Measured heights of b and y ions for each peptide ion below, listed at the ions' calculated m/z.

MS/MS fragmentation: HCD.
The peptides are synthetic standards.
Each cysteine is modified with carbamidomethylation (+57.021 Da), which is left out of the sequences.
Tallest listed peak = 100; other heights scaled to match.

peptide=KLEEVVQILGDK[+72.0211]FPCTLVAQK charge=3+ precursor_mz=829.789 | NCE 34
147.113,15.9 = y1 | 275.171,5.5 = y2 | 346.208,19.9 = y3
371.229,4.0 = b3 | 445.277,14.6 = y4 | 558.361,3.9 = y5
599.340,19.5 = b5 | 659.409,12.5 = y6 | 698.408,18.6 = b6
826.467,25.1 = b7 | 939.551,28.8 = b8 | 945.014,100.0 = y16(2+)
1052.635,16.4 = b9 | 1224.683,15.5 = b11 | 1424.800,6.5 = b12
1435.725,4.5 = y12 | 1571.868,5.3 = b13

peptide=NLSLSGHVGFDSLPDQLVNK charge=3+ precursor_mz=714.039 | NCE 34
147.113,13.8 = y1 | 228.134,44.5 = b2 | 261.156,40.7 = y2
315.166,9.5 = b3 | 360.224,18.8 = y3 | 407.227,27.5 = y7(2+)
473.308,10.6 = y4 | 564.278,1.4 = b11(2+) | 601.367,14.8 = y5
638.333,6.2 = y11(2+) | 709.363,4.9 = b7 | 716.394,11.7 = y6
784.907,5.1 = y14(2+) | 808.431,6.2 = b8 | 813.446,100.0 = y7
856.934,4.9 = y16(2+) | 865.453,3.2 = b9 | 913.476,4.2 = y17(2+)
926.531,4.5 = y8 | 956.992,14.3 = y18(2+) | 1012.521,4.1 = b10
1013.534,8.1 = y19(2+) | 1013.563,8.1 = y9 | 1127.548,5.0 = b11
1128.589,10.2 = y10 | 1214.580,14.4 = b12 | 1275.658,4.0 = y11
1327.664,6.1 = b13 | 1332.679,25.6 = y12 | 1431.748,12.6 = y13

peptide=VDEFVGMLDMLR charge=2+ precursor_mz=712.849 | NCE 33
175.119,83.9 = y1 | 215.103,40.3 = b2 | 344.145,21.7 = b3
419.243,23.3 = y3 | 491.214,10.4 = b4 | 534.270,11.2 = y4
647.354,12.5 = y5 | 778.395,6.8 = y6 | 835.416,100.0 = y7
934.485,45.5 = y8 | 1081.553,18.3 = y9 | 1210.596,8.5 = y10
1325.623,9.6 = y11

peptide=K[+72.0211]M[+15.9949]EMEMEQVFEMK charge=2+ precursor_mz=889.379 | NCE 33
147.113,66.7 = y1 | 278.153,87.2 = y2 | 348.159,74.1 = b2
407.196,23.5 = y3 | 477.201,77.6 = b3 | 554.264,100.0 = y4
653.333,25.6 = y5 | 737.284,28.5 = b5 | 781.391,21.9 = y6
910.434,36.0 = y7 | 1041.474,52.5 = y8 | 1170.517,49.7 = y9
1301.557,26.8 = y10 | 1430.600,60.0 = y11

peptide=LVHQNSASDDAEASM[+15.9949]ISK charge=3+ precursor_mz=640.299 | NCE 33
147.113,23.8 = y1 | 213.160,2.5 = b2 | 234.145,35.7 = y2
340.180,14.4 = b6(2+) | 347.229,19.8 = y3 | 350.219,21.0 = b3
375.698,4.8 = b7(2+) | 476.728,7.0 = b9(2+) | 478.277,15.9 = b4
494.264,10.2 = y4 | 534.241,18.4 = b10(2+) | 569.760,5.7 = b11(2+)
581.296,44.3 = y5 | 592.320,15.0 = b5 | 652.333,100.0 = y6
679.352,28.8 = b6 | 750.389,34.1 = b7 | 781.376,64.2 = y7
837.421,9.8 = b8 | 852.413,24.4 = y8 | 952.448,13.4 = b9
967.440,11.7 = y9 | 1067.475,32.9 = b10 | 1082.467,7.6 = y10
1138.512,17.0 = b11 | 1169.499,6.1 = y11 | 1267.555,3.6 = b12

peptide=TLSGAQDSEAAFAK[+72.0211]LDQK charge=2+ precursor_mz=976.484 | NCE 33
147.113,100.0 = y1 | 215.139,52.1 = b2 | 275.171,48.4 = y2
302.171,20.6 = b3 | 390.198,71.8 = y3 | 430.230,23.3 = b5
503.282,60.6 = y4 | 703.398,47.7 = y5 | 774.436,69.6 = y6
921.504,75.0 = y7 | 992.541,49.6 = y8 | 1063.578,77.6 = y9
1192.621,43.7 = y10 | 1279.653,58.3 = y11 | 1394.680,44.7 = y12

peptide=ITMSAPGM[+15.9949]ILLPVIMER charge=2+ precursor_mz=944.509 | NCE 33
175.119,21.9 = y1 | 215.139,21.7 = b2 | 304.162,2.5 = y2
433.212,3.9 = b4 | 435.202,7.6 = y3 | 548.286,6.0 = y4
692.888,8.6 = y12(2+) | 728.407,2.9 = y13(2+) | 744.407,100.0 = y6
857.491,47.6 = y7 | 970.575,62.1 = y8 | 1083.659,33.7 = y9
1230.695,3.6 = y10 | 1287.716,10.9 = y11 | 1384.769,53.7 = y12
1455.806,4.7 = y13 | 1542.838,5.4 = y14

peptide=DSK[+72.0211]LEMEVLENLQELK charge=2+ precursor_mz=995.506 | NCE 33
147.113,12.7 = y1 | 203.066,1.7 = b2 | 260.197,11.8 = y2
389.239,11.0 = y3 | 403.182,100.0 = b3 | 516.266,16.4 = b4
517.298,17.3 = y4 | 630.382,15.8 = y5 | 645.309,12.6 = b5
744.425,24.6 = y6 | 776.349,5.8 = b6 | 873.468,29.6 = y7
905.392,10.1 = b7 | 986.552,41.4 = y8 | 1004.461,4.2 = b8
1085.620,28.6 = y9 | 1214.663,26.0 = y10 | 1345.703,28.0 = y11
1474.746,25.7 = y12 | 1587.830,14.9 = y13

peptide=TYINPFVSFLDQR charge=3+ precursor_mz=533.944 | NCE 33
175.119,21.8 = y1 | 265.118,27.2 = b2 | 266.148,4.4 = y4(2+)
303.178,100.0 = y2 | 378.202,6.9 = b3 | 418.204,25.3 = y3
492.245,36.9 = b4 | 531.289,34.4 = y4 | 589.298,15.7 = b5
678.357,28.1 = y5 | 736.366,11.6 = b6 | 765.389,90.2 = y6
864.457,36.2 = y7 | 1108.579,6.0 = y9

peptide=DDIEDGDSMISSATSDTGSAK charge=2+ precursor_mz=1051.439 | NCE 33
147.113,21.7 = y1 | 231.061,60.1 = b2 | 344.145,13.7 = b3
473.188,100.0 = b4 | 588.215,62.7 = b5

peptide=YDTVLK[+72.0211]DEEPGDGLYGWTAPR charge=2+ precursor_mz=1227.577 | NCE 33
175.119,25.0 = y1 | 272.172,20.1 = y2 | 279.098,24.7 = b2
343.209,11.9 = y3 | 380.145,20.7 = b3 | 444.257,13.8 = y4
479.214,21.9 = b4 | 592.298,54.0 = b5 | 1020.526,32.7 = y9
1289.627,100.0 = y12 | 1418.670,21.2 = y13 | 1547.713,15.5 = y14
1662.740,27.3 = y15

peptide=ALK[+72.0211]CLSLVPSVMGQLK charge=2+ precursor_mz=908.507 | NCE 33
147.113,14.0 = y1 | 185.128,5.5 = b2 | 385.245,32.1 = b3
388.255,5.1 = y3 | 445.277,13.5 = y4 | 576.317,14.0 = y5
675.386,7.4 = y6 | 859.471,100.0 = y8 | 958.539,24.8 = y9
1071.623,13.7 = y10 | 1158.655,22.9 = y11 | 1271.739,13.2 = y12